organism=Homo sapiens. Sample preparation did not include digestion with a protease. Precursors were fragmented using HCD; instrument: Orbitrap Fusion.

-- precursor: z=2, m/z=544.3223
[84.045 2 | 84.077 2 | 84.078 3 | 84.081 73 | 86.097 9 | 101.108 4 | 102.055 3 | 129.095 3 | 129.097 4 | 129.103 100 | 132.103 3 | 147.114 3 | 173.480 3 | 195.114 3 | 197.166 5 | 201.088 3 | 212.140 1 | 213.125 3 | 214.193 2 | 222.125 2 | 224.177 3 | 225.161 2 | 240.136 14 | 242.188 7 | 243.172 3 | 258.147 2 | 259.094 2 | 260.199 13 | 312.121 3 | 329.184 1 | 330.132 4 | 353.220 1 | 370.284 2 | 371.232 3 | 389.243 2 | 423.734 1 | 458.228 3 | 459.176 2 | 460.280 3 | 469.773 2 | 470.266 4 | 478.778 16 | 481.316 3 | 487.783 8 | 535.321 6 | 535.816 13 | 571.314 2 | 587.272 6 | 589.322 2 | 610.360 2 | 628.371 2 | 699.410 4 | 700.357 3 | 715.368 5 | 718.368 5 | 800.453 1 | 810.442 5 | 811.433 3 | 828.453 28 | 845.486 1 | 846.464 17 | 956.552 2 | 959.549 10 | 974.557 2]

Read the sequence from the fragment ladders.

The precursor at m/z 544.3223, charge 2+, has a neutral mass of 1086.630 Da.

y series (read from the C-terminus; start 19.018, water plus a proton):
y1 132.103: +113.085 = L/I
y2 260.199: +128.096 = K
y3 389.243: +129.044 = E
y4 460.280: +71.037 = A
y5 589.322: +129.042 = E
y6 718.368: +129.046 = E
y7 846.464: +128.096 = K
y8 959.549: +113.085 = L/I
Step from the final y ion to the whole peptide (MH+): 128.09 = K

For the b series, read from the N-terminus and start from a proton (1.007):
b2 242.188: +241.181 = a gap that fits K + L/I (order open)
b3 370.284: +128.096 = K
b5 628.371: +258.087 = a gap consistent with E + E
b6 699.410: +71.039 = A
b7 828.453: +129.043 = E
b8 956.552: +128.099 = K
From the final b ion to the whole peptide (MH+ minus water): 113.07 = L/I

The spectrum matches KLKEEAEKL, whose calculated mass is 1086.628 Da. The mass differences alone cannot distinguish L from I.

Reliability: secure, 99%
Identified fragments: 84.05 -> E-18 immonium | 84.08 -> K-17 immonium | 86.10 -> L/I immonium | 101.11 -> a1 | 102.06 -> E immonium | 132.10 -> y1 | 201.09 -> int EA | 214.19 -> a2 | 224.18 -> b2-18 | 225.16 -> b2-17 | 240.14 -> int KE-18 | 242.19 -> b2 | 243.17 -> y2-17 | 258.15 -> int KE | 259.09 -> int EE | 260.20 -> y2 | 312.12 -> int EEA-18 | 329.18 -> int AEK | 330.13 -> int EEA | 370.28 -> b3 | 371.23 -> y3-18 | 389.24 -> y3 | 423.73 -> y7(2+) | 458.23 -> int KEEA | 459.18 -> int EEAE | 460.28 -> y4 | 469.77 -> b8-18(2+) | 470.27 -> b8-17(2+) | 478.78 -> b8(2+) | 481.32 -> b4-18 | 535.32 -> parent-18(2+) | 535.82 -> parent-17(2+) | 571.31 -> y5-18 | 589.32 -> y5 | 610.36 -> b5-18 | 628.37 -> b5 | 699.41 -> b6 | 700.36 -> y6-18 | 718.37 -> y6 | 800.45 -> a7 | 810.44 -> b7-18 | 811.43 -> b7-17 | 828.45 -> b7 | 846.46 -> y7 | 956.55 -> b8 | 959.55 -> y8